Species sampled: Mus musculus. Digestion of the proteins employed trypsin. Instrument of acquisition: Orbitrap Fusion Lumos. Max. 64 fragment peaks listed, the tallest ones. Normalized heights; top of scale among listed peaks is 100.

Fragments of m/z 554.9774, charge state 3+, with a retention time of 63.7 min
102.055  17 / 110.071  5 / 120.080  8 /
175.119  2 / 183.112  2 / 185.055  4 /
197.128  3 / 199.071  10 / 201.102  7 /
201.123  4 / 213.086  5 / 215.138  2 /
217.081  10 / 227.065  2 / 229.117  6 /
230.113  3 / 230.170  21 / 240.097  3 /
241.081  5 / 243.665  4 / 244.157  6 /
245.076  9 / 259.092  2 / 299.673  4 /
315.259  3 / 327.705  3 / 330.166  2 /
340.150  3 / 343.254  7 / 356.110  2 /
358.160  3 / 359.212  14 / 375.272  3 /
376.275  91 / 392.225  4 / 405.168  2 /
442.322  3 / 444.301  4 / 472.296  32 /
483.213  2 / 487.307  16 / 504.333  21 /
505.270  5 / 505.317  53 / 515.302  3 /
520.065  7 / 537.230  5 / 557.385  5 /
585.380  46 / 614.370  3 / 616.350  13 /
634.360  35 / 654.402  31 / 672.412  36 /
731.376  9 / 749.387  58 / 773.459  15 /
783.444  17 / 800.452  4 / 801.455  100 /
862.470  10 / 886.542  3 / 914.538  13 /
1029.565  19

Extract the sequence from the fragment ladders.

With m/z 554.9774 and charge 3+, the precursor has a neutral mass of 1661.910 Da.

Reading the y ions from the C-terminus, with water plus a proton (19.018) as the start:
y1 376.275: +357.257 = K(+229.16)
y2 505.317: +129.042 = E
y3 634.360: +129.043 = E
y4 749.387: +115.027 = D
y5 862.470: +113.083 = L/I
Gap between the last y ion and the whole peptide (MH+): 800.45 = a gap, not read here

Start at 1.007 (a proton) and follow the b series from the N-terminus:
b1 359.212: +358.205 = a gap consistent with E, after taking off the terminal +229.16
b2 472.296: +113.084 = L/I
b3 585.380: +113.084 = L/I
b4 672.412: +87.032 = S
b5 801.455: +129.043 = E
b6 914.538: +113.083 = L/I
b7 1029.565: +115.027 = D
Remainder from the last b ion to MH+ minus water: 615.34 = a gap, not read here

Partial sequence: [358.205]LLSELDEEK(+229.16). Any L could be I.

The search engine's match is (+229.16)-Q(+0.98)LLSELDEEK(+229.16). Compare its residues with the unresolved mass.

Gap 358.205 -> (+229.16)-Q(+0.98) (358.206)
Peptide mass: 1661.913 Da (calculated).

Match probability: 0.99
Fragment matches:
imm. E 102.055
int LS-H2O 183.112
int SE-H2O 199.071
int LS 201.123
int SE 217.081
int DE-H2O 227.065
int LD 229.117
cleaved tag 230.170
int EE-H2O 241.081
y2-H2O^2+ 244.157
int DE 245.076
int EE 259.092
int LSE 330.166
int ELD-H2O 340.150
int ELD 358.160
b1 359.212
y1 376.275
a2 444.301
b2 472.296
y2-H2O 487.307
y2 505.317
a3 557.385
b3 585.380
y3-H2O 616.350
y3 634.360
b4-H2O 654.402
b4 672.412
y4-H2O 731.376
y4 749.387
a5 773.459
b5-H2O 783.444
b5 801.455
y5 862.470
a6 886.542
b6 914.538
b7 1029.565